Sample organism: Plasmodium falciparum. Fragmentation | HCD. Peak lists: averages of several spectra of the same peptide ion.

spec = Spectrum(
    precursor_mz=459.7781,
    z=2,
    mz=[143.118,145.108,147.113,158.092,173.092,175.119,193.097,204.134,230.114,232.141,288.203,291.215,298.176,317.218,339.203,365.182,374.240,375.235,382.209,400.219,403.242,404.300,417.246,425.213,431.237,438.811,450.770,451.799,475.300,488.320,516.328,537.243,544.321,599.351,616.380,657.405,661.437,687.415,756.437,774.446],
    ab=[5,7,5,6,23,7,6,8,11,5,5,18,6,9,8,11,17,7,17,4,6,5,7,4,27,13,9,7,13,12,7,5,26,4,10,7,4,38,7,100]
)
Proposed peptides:
- (+144.10)-SAQLLSR | 99%
Modified residues: an iTRAQ 4-plex tag on the N-terminus
Elemental formula: C36[13C]3H71N12[15N]O12
Calculated monoisotopic mass: 917.5416 Da
Intensity explained: 36%
Order not shown by the fragments: none
Peak assignments: cleaved tag = 145.11, y1-NH3 = 158.09, y1 = 175.12, b1 = 232.14, y3 = 375.24, a3 = 403.24, b3 = 431.24, parent-H2O^2 = 450.77, y4 = 488.32, a4 = 516.33, b4 = 544.32, y5-NH3 = 599.35, y5 = 616.38, b5 = 657.41, y6 = 687.42